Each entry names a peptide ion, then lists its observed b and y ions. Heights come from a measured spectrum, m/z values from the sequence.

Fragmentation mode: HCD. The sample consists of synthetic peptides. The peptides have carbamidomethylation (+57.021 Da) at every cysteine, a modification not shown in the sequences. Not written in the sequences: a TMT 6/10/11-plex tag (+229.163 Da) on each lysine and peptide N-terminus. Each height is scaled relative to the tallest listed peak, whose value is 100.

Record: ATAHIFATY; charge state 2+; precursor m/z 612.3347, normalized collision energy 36
182.081		6 [y(1)]
283.129		8 [y(2)]
301.207		2 [b(1)]
305.679		100 [b(4)++]
362.221		24 [b(5)++]
402.255		7 [b(2)]
435.755		9 [b(6)++]
471.274		4 [b(7)++]
473.292		79 [b(3)]
610.351		88 [b(4)]
723.435		8 [b(5)]
870.503		3 [b(6)]

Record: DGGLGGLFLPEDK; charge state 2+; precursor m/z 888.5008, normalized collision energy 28
345.197		26 [b(1)]
376.276		100 [y(1)]
402.219		5 [b(2)]
459.240		9 [b(3)]
491.303		20 [y(2)]
572.324		19 [b(4)]
620.345		2 [y(3)]
629.346		10 [b(5)]
686.367		10 [b(6)]
716.406		2 [y(12)++]
717.398		80 [y(4)]
799.451		22 [b(7)]
830.482		16 [y(5)]
946.520		24 [b(8)]
977.551		10 [y(6)]
1059.604		31 [b(9)]
1090.635		2 [y(7)]
1147.656		2 [y(8)]
1204.677		6 [y(9)]
1285.699		3 [b(11)]
1400.726		10 [b(12)]
1431.804		3 [y(12)]

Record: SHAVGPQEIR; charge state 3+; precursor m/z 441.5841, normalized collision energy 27
175.119		6 [y(1)]
227.634		46 [b(2)++]
263.153		83 [b(3)++]
288.203		17 [y(2)]
312.687		28 [b(4)++]
317.202		3 [b(1)]
321.682		40 [y(5)++]
341.198		25 [b(5)++]
350.193		27 [y(6)++]
399.727		7 [y(7)++]
417.246		9 [y(3)]
435.246		1 [y(8)++]
453.753		5 [b(7)++]
454.261		53 [b(2)]
518.275		10 [b(8)++]
525.298		56 [b(3)]
545.304		12 [y(4)]
624.367		17 [b(4)]
642.357		31 [y(5)]
681.388		14 [b(5)]
699.378		100 [y(6)]
798.447		16 [y(7)]
869.484		2 [y(8)]

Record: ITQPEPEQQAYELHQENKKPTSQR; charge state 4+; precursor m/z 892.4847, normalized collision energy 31
175.119		6 [y(1)]
343.254		11 [b(1)]
444.302		9 [b(2)]
572.361		66 [b(3)]
588.310		9 [y(5)]
604.348		9 [y(11)+++]
642.042		9 [y(12)+++]
685.057		6 [y(13)+++]
708.938		6 [y(8)++]
739.411		6 [y(14)+++]
763.090		6 [y(15)+++]
773.459		9 [y(9)++]
798.456		100 [b(5)]
805.776		6 [y(16)+++]
837.489		14 [y(10)++]
848.463		11 [y(17)+++]
906.018		29 [y(11)++]
923.828		57 [y(19)+++]
962.560		14 [y(12)++]
993.876		6 [b(19)+++]
999.193		17 [y(21)+++]
1011.510		3 [b(15)++]
1024.551		17 [b(7)]
1027.081		14 [y(13)++]
1075.562		3 [y(23)+++]
1108.613		34 [y(14)++]
1131.607		6 [b(23)+++]
1144.132		37 [y(15)++]
1152.610		9 [b(8)]
1208.161		23 [y(16)++]
1272.190		11 [y(17)++]
1280.668		3 [b(9)]
1336.711		6 [y(18)++]
1351.706		3 [b(10)]
1385.238		29 [y(19)++]

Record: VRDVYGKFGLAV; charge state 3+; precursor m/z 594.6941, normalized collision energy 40
118.086		28 [y(1)]
189.123		38 [y(2)]
243.174		8 [b(2)++]
300.687		87 [b(3)++]
329.239		13 [b(1)]
431.753		8 [b(5)++]
600.367		21 [b(3)]
638.893		23 [b(7)++]
699.435		11 [b(4)]
712.427		19 [b(8)++]
727.422		15 [y(11)++]
740.937		100 [b(9)++]
797.479		28 [b(10)++]
832.998		6 [b(11)++]
862.498		9 [b(5)]
919.520		17 [b(6)]
920.577		11 [y(7)]

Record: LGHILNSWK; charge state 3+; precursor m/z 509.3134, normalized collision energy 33
269.171		55 [b(3)++]
325.713		43 [b(4)++]
343.254		2 [b(1)]
376.276		38 [y(1)]
382.255		13 [b(5)++]
400.276		12 [b(2)]
439.276		13 [b(6)++]
482.793		6 [b(7)++]
537.335		100 [b(3)]
562.355		23 [y(2)]
649.387		22 [y(3)]
650.419		17 [b(4)]
763.430		29 [y(4)]
876.514		9 [y(5)]

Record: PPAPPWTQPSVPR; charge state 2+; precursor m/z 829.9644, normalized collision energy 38
175.119		18 [y(1)]
272.172		33 [y(2)]
327.223		17 [b(1)]
371.240		7 [y(3)]
424.276		9 [b(2)]
495.313		100 [b(3)]
534.285		3 [y(9)++]
555.325		30 [y(5)]
582.812		11 [y(10)++]
592.366		6 [b(4)]
683.383		8 [y(6)]
784.431		7 [y(7)]
970.510		5 [y(8)]
976.545		8 [b(7)]
1067.563		13 [y(9)]
1104.604		11 [b(8)]
1164.616		46 [y(10)]
1235.653		6 [y(11)]
1288.689		3 [b(10)]
1332.706		36 [y(12)]
1484.810		6 [b(12)]

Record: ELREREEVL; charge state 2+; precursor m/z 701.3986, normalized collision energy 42
132.102		13 [y(1)]
231.170		19 [y(2)]
359.213		57 [b(1)]
360.213		7 [y(3)]
379.224		6 [b(4)++]
457.274		37 [b(5)++]
465.754		22 [y(7)++]
472.297		32 [b(2)]
521.796		31 [b(6)++]
522.296		62 [y(8)++]
635.851		26 [b(8)++]
645.357		100 [y(5)]
757.441		17 [b(4)]
774.399		14 [y(6)]
1043.584		12 [y(8)]

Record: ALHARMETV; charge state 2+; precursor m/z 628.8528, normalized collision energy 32
110.071		8 [H immonium]
219.134		18 [y(2)]
301.207		49 [b(1)]
389.748		39 [b(5)++]
414.291		50 [b(2)]
519.789		100 [b(7)++]
551.350		43 [b(3)]
570.313		23 [b(8)++]
706.355		22 [y(6)]
843.414		40 [y(7)]
956.498		37 [y(8)]

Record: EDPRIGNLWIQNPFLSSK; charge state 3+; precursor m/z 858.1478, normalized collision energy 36
359.213		8 [b(1)]
376.276		15 [y(1)]
454.276		3 [y(6)++]
463.308		12 [y(2)]
474.240		100 [b(2)]
550.340		26 [y(3)]
562.817		3 [b(8)++]
655.856		14 [b(9)++]
663.424		18 [y(4)]
712.398		9 [b(10)++]
776.428		15 [b(11)++]
810.492		11 [y(5)]
833.449		20 [b(12)++]
838.472		2 [y(12)++]
840.478		2 [b(5)]
881.976		3 [b(13)++]
907.545		33 [y(6)]
955.510		5 [b(14)++]
1011.542		3 [b(7)]
1021.588		9 [y(7)]
1050.102		70 [y(16)++]
1107.615		3 [y(17)++]
1124.626		3 [b(8)]
1149.646		6 [y(8)]
1262.731		3 [y(9)]
1310.705		3 [b(9)]
1423.790		2 [b(10)]
1551.848		2 [b(11)]
1665.891		3 [b(12)]

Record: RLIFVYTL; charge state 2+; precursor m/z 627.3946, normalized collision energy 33
132.102		11 [y(1)]
233.150		69 [y(2)]
380.258		24 [b(4)++]
386.271		5 [b(1)]
396.213		9 [y(3)]
429.792		63 [b(5)++]
499.355		3 [b(2)]
511.323		100 [b(6)++]
561.847		79 [b(7)++]
612.439		9 [b(3)]
759.508		21 [b(4)]
858.576		46 [b(5)]
1021.640		32 [b(6)]
1122.687		5 [b(7)]

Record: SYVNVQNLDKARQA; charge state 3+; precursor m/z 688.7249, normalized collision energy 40
317.202		34 [b(1)]
374.215		8 [y(3)]
401.758		64 [y(5)++]
445.252		7 [y(4)]
480.266		67 [b(2)]
579.334		56 [b(3)]
636.865		7 [y(9)++]
686.399		8 [y(10)++]
693.377		100 [b(4)]
743.420		7 [y(11)++]
792.445		30 [b(5)]
802.510		15 [y(5)]
810.461		6 [b(10)++]
845.980		6 [b(11)++]
874.486		7 [y(13)++]
917.537		9 [y(6)]
920.504		16 [b(6)]
1034.547		6 [b(7)]
1144.664		10 [y(8)]
1262.658		9 [b(9)]
1272.722		10 [y(9)]